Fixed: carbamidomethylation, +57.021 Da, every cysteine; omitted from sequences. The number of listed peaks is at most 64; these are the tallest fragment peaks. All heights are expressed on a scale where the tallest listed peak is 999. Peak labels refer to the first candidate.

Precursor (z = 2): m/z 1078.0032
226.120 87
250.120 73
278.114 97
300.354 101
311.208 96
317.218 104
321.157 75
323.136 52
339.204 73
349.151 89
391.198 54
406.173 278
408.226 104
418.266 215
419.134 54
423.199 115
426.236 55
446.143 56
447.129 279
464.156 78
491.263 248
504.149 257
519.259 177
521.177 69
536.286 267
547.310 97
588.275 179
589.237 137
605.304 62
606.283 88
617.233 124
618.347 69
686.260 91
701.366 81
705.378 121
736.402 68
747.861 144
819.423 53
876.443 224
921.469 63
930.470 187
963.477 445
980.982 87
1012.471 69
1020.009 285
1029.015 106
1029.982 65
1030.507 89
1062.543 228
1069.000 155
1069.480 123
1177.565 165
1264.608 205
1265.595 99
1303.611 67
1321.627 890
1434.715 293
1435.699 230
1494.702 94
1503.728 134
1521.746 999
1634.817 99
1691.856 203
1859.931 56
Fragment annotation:
* 226.120 = int. PAG
* 317.218 = y3
* 339.204 = int. PAGI
* 418.266 = y4
* 423.199 = b5-H3PO4
* 426.236 = int. PAGIS
* 446.143 = b4-H2O
* 447.129 = b4-NH3
* 464.156 = b4
* 504.149 = b5-NH3
* 521.177 = b5
* 536.286 = b6-H3PO4
* 547.310 = y5
* 617.233 = b6-NH3
* 618.347 = y6
* 705.378 = y7
* 736.402 = b8-H3PO4
* 819.423 = y8
* 876.443 = y9
* 921.469 = y20-H2O^2
* 930.470 = y20^2
* 963.477 = y10
* 1029.015 = precursor-H3PO4^2
* 1062.543 = y11
* 1069.000 = precursor-H2O^2
* 1069.480 = precursor-NH3^2
* 1177.565 = y12
* 1264.608 = y13
* 1303.611 = y14-H2O
* 1321.627 = y14
* 1434.715 = y15
* 1503.728 = y16-H2O
* 1521.746 = y16
* 1634.817 = y17
* 1691.856 = y18
* 1859.931 = y20
Rank 1: QS[Phospho]PAGISLGSDVSGNSAETGLK
How sure: very strong, 99%
Not ruled out: none
PTMs: phosphorylation on S2
Formula: C85H144N25O38P
Monoisotopic mass: 2153.9842 Da
Mass error: +3.6 ppm
Source protein: AP-4 complex subunit epsilon-1 (AP4E1, Q9UPM8)
Position in protein: 675-696
Protein's organism: Homo sapiens
Precursor neutral mass: 2153.992 Da

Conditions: Material from Homo sapiens was analysed. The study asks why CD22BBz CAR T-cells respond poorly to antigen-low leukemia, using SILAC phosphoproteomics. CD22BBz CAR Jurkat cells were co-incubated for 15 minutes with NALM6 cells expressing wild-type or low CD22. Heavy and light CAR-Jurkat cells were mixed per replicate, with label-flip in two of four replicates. The sample: strain: Jurkat (CD22BBz CAR clone) co-incubated with NALM6; material: cells; time: 15 min co-incubation; extract: phosphopeptides (TiO2 and Fe-NTA enrichment); fraction: high pH fraction 6. The peptides result from digestion with trypsin. Peptides were fragmented with HCD and the spectra were recorded on Q Exactive HF-X.